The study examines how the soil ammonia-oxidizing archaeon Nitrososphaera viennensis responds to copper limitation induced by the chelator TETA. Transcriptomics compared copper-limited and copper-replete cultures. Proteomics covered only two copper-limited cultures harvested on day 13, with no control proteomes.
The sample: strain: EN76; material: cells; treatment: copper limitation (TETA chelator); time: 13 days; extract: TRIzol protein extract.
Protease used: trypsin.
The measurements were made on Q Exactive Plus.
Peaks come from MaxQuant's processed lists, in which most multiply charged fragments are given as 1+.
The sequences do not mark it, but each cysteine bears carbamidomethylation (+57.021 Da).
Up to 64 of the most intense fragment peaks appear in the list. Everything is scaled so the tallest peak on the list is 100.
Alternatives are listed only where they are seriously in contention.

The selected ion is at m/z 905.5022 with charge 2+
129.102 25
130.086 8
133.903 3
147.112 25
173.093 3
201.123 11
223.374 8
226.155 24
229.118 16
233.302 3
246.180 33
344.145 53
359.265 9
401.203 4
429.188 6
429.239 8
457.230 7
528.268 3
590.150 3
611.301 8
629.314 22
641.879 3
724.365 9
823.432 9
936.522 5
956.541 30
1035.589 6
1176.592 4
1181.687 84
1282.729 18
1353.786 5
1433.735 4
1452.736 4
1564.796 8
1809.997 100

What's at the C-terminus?
Lysine, written K.

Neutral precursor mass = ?
(m/z − 1.00728) × 2 = 1808.990 Da.

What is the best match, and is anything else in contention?
VEDIATPKPSGEQVLVK
How sure: 0.99
Could also be: none found

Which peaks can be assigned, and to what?
y1-H2O = 129.102, y1-NH3 = 130.086, y1 = 147.112, internal AT = 173.093, a2 = 201.123, internal PK = 226.155, b2 = 229.118, y2 = 246.180, b3 = 344.145, y3 = 359.265, internal DIAT = 401.203, b4 = 457.230, b5 = 528.268, b6-H2O = 611.301, b6 = 629.314, y12^2+ = 641.879, b16-H2O^2+ = 823.432, y9 = 956.541, y11 = 1181.687, y12 = 1282.729, y13 = 1353.786, b14-H2O = 1433.735, parent = 1809.997

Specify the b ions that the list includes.
b2, b3, b4, b5 and b6.